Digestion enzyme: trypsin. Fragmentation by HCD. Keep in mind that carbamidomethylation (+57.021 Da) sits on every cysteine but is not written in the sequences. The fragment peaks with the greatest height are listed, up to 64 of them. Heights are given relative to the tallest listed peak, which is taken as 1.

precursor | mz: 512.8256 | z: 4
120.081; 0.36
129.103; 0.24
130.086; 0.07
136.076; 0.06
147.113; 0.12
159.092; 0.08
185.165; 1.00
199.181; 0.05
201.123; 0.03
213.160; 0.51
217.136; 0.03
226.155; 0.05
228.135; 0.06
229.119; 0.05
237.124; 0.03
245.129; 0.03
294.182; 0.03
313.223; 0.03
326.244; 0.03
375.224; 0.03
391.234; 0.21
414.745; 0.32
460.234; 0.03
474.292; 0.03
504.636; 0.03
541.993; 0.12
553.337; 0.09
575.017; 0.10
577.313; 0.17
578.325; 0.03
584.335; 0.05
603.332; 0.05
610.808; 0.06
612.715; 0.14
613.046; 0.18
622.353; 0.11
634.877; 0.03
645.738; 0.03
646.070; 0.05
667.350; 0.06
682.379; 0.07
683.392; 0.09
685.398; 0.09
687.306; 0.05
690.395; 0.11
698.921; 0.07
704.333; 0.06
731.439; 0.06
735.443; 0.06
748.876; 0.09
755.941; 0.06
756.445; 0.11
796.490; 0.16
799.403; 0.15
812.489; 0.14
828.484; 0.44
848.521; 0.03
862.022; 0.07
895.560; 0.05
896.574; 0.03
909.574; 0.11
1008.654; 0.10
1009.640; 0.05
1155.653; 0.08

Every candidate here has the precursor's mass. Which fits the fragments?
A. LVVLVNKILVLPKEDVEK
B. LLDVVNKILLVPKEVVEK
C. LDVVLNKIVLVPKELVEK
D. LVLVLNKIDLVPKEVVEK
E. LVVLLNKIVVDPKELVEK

Selected: D, LVLVLNKIDLVPKEVVEK.

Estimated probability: 0.99
Peak annotations: 129.103 (y1-H2O); 130.086 (y1-NH3); 147.113 (y1); 185.165 (a2); 201.123 (internal-ID-CO); 213.160 (b2); 226.155 (internal-PK); 228.135 (internal-LN); 229.119 (internal-ID); 326.244 (b3); 375.224 (y3); 414.745 (y7^2); 474.292 (y4); 541.993 (y14^3); 553.337 (internal-PKEVV); 575.017 (y15^3); 603.332 (y5); 612.715 (y16^3); 613.046 (y16^3 M+1); 634.877 (y11^2); 645.738 (y17^3); 646.070 (y17^3 M+1); 682.379 (internal-PKEVVE); 698.921 (y12^2); 731.439 (y6); 755.941 (y13^2); 756.445 (y13^2 M+1); 812.489 (y14^2); 828.484 (y7); 862.022 (y15^2); 1008.654 (b9); 1155.653 (y10)